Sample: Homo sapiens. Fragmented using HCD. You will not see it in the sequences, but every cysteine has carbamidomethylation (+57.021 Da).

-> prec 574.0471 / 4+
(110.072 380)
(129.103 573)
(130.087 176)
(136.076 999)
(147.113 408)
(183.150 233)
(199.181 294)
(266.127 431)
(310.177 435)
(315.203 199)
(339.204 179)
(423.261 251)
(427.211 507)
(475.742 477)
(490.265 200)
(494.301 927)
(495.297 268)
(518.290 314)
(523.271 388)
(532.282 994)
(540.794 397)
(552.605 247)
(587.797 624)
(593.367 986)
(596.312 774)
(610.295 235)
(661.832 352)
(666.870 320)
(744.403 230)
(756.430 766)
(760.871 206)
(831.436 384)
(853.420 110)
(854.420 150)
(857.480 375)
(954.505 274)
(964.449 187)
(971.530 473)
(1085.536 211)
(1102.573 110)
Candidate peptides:
1) HQGSLSKDPLQMNTYVALYK (very strong)
Modified residues: none
Error: +0.9 ppm
Explained intensity: 79%
Cleavages seen: 15 of 19
Taxon: Homo sapiens
What each peak is: imm. H (110.072), y1-H2O (129.103), y1-NH3 (130.087), imm. Y (136.076), y1 (147.113), b2 (266.127), y2 (310.177), int PLQ (339.204), y3 (423.261), b8^2+ (427.211), b9^2+ (475.742), y4 (494.301), b5 (523.271), b10^2+ (532.282), b11-NH3^2+ (587.797), y5 (593.367), b11^2+ (596.312), b6 (610.295), b12^2+ (661.832), y6 (756.430), b14-NH3^2+ (760.871), b8 (853.420), y7 (857.480), y8-NH3 (954.505), y8 (971.530), y9-NH3 (1085.536), y9 (1102.573)